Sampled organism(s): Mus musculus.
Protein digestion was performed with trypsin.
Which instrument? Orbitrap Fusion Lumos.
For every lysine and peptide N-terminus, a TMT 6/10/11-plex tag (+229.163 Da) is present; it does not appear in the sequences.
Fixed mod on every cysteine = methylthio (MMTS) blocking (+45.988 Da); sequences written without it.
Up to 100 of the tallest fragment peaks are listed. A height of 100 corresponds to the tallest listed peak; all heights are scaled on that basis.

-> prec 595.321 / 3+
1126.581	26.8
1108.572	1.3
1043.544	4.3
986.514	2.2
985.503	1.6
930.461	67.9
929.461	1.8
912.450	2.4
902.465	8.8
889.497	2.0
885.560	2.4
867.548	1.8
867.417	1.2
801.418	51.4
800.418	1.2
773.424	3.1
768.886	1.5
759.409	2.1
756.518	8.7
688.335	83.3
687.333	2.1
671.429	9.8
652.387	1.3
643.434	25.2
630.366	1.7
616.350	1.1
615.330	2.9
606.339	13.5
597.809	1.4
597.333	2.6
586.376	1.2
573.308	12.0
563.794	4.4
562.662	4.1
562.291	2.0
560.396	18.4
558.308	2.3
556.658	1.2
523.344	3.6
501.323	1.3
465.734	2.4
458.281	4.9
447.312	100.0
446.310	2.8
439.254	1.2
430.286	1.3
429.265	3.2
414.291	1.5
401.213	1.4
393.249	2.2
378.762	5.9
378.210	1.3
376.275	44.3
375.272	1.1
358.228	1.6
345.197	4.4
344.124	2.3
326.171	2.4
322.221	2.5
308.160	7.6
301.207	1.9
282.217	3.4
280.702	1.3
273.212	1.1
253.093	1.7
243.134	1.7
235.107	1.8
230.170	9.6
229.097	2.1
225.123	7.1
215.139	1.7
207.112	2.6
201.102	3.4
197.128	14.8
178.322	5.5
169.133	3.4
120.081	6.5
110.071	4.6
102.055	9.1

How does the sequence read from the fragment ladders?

The precursor's neutral mass is 1782.941 Da, given m/z 595.321 and charge 3+.

The y series is read from the C-terminus and starts from water plus a proton (19.018):
y1 376.275: +357.257 = K(+229.16)
y2 447.312: +71.037 = A
y3 560.396: +113.084 = L/I
Subtract the last y ion from the whole peptide (MH+): 1223.55 = an unassigned stretch

With a proton (1.007) as the starting point, the b ladder from the N-terminus reads:
b1 345.197: +344.190 = D with the terminal +229.16
b2 458.281: +113.084 = L/I
b3 573.308: +115.027 = D
b4 688.335: +115.027 = D
b5 801.418: +113.083 = L/I
b6 930.461: +129.043 = E
b7 1043.544: +113.083 = L/I

Across the two ladders, b 1043.544 to the complement of y 560.396: 181.02 = T(+79.97)

Matched to DIDDLELT[Phospho]LAK, 1782.942 Da calc. These steps cannot tell L from I.

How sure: 99%
Peak annotations:
y1 +K: 376.275
y2 +A: 447.312
y3 +L: 560.396
y3²⁺: 280.702
b1 +D: 345.197
b2 +I: 458.281
b3 +D: 573.308
b4 +D: 688.335
b5 +L: 801.418
b6 +E: 930.461
b7 +L: 1043.544
y4-H3PO4: 643.434
y4-H3PO4²⁺: 322.221
y5-H3PO4: 756.518
y5-H3PO4²⁺: 378.762
y6-H3PO4: 885.560
y8-NH3²⁺: 597.809
b6-H2O: 912.450
b8-H3PO4: 1126.581
a2: 430.286
a5: 773.424
a6: 902.465
precursor-H3PO4³⁺: 562.662
internal LE-CO: 215.139
internal LE-H2O: 225.123
internal LE: 243.134
immonium E: 102.055
cleaved tag: 230.170